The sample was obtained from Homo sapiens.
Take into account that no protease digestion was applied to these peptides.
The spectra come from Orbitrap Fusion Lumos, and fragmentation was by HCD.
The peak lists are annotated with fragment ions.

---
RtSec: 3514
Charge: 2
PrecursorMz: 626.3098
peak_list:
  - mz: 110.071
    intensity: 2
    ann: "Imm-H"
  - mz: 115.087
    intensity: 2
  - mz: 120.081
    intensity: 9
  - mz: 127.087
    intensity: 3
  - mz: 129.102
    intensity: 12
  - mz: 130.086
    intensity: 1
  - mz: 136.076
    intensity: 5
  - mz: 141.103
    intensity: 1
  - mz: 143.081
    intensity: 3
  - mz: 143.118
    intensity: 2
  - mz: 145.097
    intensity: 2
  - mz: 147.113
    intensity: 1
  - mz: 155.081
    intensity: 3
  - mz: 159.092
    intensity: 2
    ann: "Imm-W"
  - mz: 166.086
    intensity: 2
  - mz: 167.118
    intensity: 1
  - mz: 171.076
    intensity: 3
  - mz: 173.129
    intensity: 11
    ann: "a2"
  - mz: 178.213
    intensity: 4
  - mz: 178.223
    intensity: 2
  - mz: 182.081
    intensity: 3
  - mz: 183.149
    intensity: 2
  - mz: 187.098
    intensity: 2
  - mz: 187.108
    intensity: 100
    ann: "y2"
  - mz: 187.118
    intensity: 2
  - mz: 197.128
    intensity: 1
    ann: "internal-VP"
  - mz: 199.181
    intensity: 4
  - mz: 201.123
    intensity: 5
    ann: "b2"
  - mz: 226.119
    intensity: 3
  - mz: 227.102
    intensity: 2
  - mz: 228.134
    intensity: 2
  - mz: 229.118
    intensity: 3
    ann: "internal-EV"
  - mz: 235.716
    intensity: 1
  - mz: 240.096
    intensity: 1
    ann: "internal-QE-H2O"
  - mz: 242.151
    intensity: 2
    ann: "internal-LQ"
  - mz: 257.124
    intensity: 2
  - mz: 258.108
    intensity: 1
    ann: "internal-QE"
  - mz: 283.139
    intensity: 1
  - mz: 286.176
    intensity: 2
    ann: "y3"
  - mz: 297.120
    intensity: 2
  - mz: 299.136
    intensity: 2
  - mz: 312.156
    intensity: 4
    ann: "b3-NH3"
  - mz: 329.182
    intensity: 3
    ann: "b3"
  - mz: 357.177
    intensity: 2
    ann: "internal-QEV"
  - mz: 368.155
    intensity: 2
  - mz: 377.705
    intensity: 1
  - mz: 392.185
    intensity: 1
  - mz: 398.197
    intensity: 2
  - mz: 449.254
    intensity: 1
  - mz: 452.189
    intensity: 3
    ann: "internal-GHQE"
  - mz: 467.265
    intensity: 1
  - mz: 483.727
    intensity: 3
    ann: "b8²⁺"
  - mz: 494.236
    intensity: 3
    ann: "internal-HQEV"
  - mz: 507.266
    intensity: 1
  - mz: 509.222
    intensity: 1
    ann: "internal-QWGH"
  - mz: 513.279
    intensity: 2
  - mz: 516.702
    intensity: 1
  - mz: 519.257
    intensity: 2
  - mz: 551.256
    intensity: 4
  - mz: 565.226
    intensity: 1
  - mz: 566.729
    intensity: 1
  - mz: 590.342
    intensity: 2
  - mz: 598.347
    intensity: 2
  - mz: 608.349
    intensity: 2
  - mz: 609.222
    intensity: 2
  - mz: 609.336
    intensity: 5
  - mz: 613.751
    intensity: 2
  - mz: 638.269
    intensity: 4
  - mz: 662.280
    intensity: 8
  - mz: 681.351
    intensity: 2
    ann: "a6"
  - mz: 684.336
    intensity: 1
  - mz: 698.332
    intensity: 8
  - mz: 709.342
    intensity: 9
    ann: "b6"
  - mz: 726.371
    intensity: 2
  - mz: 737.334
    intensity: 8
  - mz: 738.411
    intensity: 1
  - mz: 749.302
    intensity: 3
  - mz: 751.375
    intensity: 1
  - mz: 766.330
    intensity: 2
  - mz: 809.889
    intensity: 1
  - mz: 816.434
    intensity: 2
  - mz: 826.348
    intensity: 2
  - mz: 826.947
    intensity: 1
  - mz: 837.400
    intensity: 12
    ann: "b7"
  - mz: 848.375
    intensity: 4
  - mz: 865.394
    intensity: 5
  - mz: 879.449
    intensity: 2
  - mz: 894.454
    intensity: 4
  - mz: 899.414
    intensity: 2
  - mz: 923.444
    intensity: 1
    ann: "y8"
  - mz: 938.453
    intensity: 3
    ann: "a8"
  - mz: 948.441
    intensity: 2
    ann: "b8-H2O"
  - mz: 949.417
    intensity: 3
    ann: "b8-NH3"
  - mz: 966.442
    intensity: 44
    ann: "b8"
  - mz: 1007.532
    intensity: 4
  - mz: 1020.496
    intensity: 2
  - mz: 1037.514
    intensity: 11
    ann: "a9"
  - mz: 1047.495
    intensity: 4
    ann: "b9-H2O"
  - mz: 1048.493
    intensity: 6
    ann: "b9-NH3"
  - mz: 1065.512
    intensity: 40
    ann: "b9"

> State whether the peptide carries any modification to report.
No modification to report.

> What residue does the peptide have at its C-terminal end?
A, that is, alanine.

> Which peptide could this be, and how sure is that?
1. SLQWGHQEVPA (0.99)

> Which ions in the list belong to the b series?
b2, b3, b6, b7, b8 and b9.